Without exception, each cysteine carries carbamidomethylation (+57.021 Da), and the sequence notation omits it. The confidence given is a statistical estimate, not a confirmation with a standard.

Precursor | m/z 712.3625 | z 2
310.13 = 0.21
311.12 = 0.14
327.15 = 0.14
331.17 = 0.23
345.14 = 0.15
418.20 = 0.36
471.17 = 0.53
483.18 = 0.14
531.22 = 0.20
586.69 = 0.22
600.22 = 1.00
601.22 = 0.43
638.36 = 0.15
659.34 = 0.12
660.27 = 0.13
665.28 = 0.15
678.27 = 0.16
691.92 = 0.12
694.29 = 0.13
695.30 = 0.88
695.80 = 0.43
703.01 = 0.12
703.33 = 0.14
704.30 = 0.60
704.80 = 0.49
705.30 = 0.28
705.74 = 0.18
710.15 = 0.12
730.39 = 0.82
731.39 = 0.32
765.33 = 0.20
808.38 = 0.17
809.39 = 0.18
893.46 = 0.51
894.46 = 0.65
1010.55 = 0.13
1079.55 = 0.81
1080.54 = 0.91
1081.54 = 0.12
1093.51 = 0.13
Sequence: TSGVWYAQISPSK [firm]
Mods: none; Mass error: -2.7 ppm; Share of listed intensity explained: 38%; Bonds covered: 6 of 12; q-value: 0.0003; Measured neutral mass: 1422.710 Da; Residues the ladder does not order: T1-V4, Q8-I9, P11-K13
Annotation:
310.13 = 0.21 ?
311.12 = 0.14 ?
327.15 = 0.14 b4-H2O
331.17 = 0.23 y3
345.14 = 0.15 b4
418.20 = 0.36 y4
471.17 = 0.53 ?
483.18 = 0.14 ?
531.22 = 0.20 b5 or y5
586.69 = 0.22 ?
600.22 = 1.00 ?
601.22 = 0.43 ?
638.36 = 0.15 ?
659.34 = 0.12 y6
660.27 = 0.13 ?
665.28 = 0.15 ?
678.27 = 0.16 ?
691.92 = 0.12 ?
694.29 = 0.13 b6
695.30 = 0.88 ?
695.80 = 0.43 ?
703.01 = 0.12 ?
703.33 = 0.14 precursor-H2O^2
704.30 = 0.60 precursor-NH3^2
704.80 = 0.49 ?
705.30 = 0.28 ?
705.74 = 0.18 ?
710.15 = 0.12 ?
730.39 = 0.82 y7
731.39 = 0.32 y7 M+1
765.33 = 0.20 b7
808.38 = 0.17 ?
809.39 = 0.18 ?
893.46 = 0.51 y8
894.46 = 0.65 ?
1010.55 = 0.13 ?
1079.55 = 0.81 y9
1080.54 = 0.91 ?
1081.54 = 0.12 ?
1093.51 = 0.13 b10

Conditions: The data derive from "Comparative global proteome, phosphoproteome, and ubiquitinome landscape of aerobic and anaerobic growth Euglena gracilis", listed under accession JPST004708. Origin (species): Euglena gracilis. Sample details: strain: NIES-48; material: cells; treatment: aerobic; medium: nitrogen-free modified Cramer-Myers medium pH 3.5; extract: K-epsilon-GG ubiquitin remnant peptide enrichment; method: timsTOF HT, 60 min gradient, DDA. The protease here was trypsin. Fragment masses are of low resolution, good to about 0.5 m/z.